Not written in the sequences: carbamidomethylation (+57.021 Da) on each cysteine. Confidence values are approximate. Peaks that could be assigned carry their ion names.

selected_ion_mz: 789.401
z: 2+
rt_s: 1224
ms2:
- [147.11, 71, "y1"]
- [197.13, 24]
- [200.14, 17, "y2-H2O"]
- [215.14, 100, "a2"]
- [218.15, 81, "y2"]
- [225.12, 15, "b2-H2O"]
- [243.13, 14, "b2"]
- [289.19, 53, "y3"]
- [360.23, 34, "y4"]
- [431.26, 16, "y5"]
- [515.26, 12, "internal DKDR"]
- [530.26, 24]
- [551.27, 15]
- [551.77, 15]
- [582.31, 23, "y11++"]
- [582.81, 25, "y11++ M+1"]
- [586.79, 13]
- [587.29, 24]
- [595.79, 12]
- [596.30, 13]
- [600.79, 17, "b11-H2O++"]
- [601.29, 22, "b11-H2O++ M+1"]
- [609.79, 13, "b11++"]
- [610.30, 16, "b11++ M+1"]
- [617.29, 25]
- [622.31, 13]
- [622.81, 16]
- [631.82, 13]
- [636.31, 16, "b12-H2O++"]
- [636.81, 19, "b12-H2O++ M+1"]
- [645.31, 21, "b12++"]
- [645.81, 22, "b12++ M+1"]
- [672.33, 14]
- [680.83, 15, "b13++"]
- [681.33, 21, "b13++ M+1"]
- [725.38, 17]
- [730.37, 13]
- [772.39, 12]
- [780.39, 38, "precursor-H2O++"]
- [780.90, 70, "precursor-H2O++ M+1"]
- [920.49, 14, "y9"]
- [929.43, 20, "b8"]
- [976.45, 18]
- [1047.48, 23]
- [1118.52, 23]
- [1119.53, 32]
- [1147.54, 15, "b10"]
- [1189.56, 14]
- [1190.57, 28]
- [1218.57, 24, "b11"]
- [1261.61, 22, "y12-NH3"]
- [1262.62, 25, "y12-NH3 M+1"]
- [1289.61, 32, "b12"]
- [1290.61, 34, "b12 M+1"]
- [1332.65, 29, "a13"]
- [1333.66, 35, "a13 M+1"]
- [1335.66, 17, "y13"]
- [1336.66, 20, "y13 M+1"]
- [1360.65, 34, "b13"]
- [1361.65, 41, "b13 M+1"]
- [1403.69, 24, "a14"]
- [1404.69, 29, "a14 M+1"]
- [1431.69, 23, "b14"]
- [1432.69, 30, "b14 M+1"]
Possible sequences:
1. EIGDKDRDFAAAAAK: 0.99
Theoretical neutral mass: 1576.7845 Da
Intensity explained: 75%
Bonds covered: 9 of 14
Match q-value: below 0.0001
Precursor neutral mass: 1576.787 Da

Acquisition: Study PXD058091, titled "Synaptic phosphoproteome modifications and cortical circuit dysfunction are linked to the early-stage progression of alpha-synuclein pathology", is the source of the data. The specimen is from Mus musculus. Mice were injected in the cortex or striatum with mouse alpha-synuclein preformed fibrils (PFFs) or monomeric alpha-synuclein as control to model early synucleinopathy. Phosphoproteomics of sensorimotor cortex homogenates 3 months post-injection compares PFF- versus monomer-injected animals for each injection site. Recorded for this sample: strain: C57; material: sensorimotor cortex homogenate; treatment: alpha-synuclein preformed fibrils; time: 3 months post-injection; extract: phosphopeptide enrichment (PolyMAC). The proteins underwent trypsin digestion. Instrument: Orbitrap Fusion Lumos; fragmentation: HCD.